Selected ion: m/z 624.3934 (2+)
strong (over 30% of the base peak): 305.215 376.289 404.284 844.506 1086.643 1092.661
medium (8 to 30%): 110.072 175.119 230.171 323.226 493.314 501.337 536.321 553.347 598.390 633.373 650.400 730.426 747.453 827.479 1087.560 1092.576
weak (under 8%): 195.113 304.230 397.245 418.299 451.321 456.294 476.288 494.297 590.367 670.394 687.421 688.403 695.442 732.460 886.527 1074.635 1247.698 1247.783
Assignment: [TMTpro]-VPPPPPIAR
Confidence: 0.99
Competing matches: none close
Modified residues: a TMTpro tag on the N-terminus | Chemical formula: C53[13C]7H99N13[15N]2O13 | Calculated mass: 1246.7722 Da | Mass error: +0.0 ppm | Share of listed intensity explained: 66% | Bond coverage: 6 of 8 | From protein: Heterogeneous nuclear ribonucleoproteins C1/C2 (HNRNPC, P07910) | Protein's organism: Homo sapiens
Peak identities: 175.119: y1, 456.294: y4, 553.347: y5, 650.400: y6, 747.453: y7, 844.506: y8, 404.284: b1, 501.337: b2, 598.390: b3, 695.442: b4, 536.321: y5-NH3, 633.373: y6-NH3, 730.426: y7-NH3, 827.479: y8-NH3, 376.289: a1, 1247.783: precursor, 195.113: internal PP, 476.288: internal PPPIA, 305.215: tag ion

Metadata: The origin of the sample is Homo sapiens. Proteins were subjected to digestion with trypsin. Instrument | Q Exactive HF-X. Note that fragments of known charge are reported as if singly charged.